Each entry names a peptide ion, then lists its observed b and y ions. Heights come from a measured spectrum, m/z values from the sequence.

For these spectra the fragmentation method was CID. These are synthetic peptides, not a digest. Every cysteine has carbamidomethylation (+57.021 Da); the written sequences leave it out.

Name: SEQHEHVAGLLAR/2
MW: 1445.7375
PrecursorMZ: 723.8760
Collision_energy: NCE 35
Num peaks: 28
217.082 1 b2
246.156 4 y2
359.240 9 y3
418.759 2 y8²⁺
472.324 4 y4
482.199 15 b4
483.280 5 y9²⁺
488.218 2 b9²⁺
529.346 26 y5
544.760 5 b10²⁺
551.809 46 y10²⁺
600.383 66 y6
601.302 17 b11²⁺
611.242 43 b5
615.839 18 y11²⁺
636.820 3 b12²⁺
680.360 7 y12²⁺
699.451 42 y7
748.301 18 b6
836.510 100 y8
847.369 32 b7
918.406 20 b8
965.553 59 y9
975.428 6 b9
1088.512 9 b10
1102.612 20 y10
1201.596 7 b11
1272.633 7 b12

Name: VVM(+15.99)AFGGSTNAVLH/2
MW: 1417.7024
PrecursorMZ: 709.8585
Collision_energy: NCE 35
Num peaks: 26
269.161 3 y2
346.180 14 b3
368.229 5 y3
417.217 14 b4
439.266 4 y4
501.754 2 y10²⁺
537.272 3 y11²⁺
553.309 8 y5
564.285 38 b5
610.790 53 y12²⁺
621.307 17 b6
654.357 10 y6
660.324 6 y13²⁺
678.328 20 b7
741.389 11 y7
765.360 5 b8
798.410 27 y8
855.432 100 y9
866.408 2 b9
980.451 2 b10
1002.500 31 y10
1051.488 6 b11
1073.537 23 y11
1150.556 4 b12
1220.573 4 y12
1263.640 3 b13

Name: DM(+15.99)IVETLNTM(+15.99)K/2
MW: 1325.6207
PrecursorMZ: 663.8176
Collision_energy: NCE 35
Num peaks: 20
263.070 33 b2
294.148 3 y2
376.154 43 b3
395.196 10 y3
475.222 34 b4
476.244 5 y8²⁺
509.239 34 y4
532.786 1 y9²⁺
604.265 19 b5
606.304 5 y10²⁺
622.323 22 y5
705.312 10 b6
723.371 41 y6
818.396 16 b7
852.413 100 y7
932.439 7 b8
951.482 73 y8
1033.487 3 b9
1064.566 38 y9
1180.522 3 b10

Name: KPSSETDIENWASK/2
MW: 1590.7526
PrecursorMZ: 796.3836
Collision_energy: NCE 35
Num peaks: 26
226.155 7 b2
234.145 7 y2
305.182 14 y3
491.261 17 y4
529.262 14 b5
605.304 45 y5
630.309 10 b6
644.296 7 b11²⁺
679.815 3 b12²⁺
723.331 21 b13²⁺
732.336 100 y13²⁺
734.347 31 y6
745.336 66 b7
847.431 79 y7
858.420 21 b8
962.458 24 y8
987.463 28 b9
1063.505 41 y9
1101.506 21 b10
1192.548 14 y10
1279.580 38 y11
1287.585 21 b11
1358.622 48 b12
1366.612 76 y12
1445.654 21 b13
1463.665 41 y13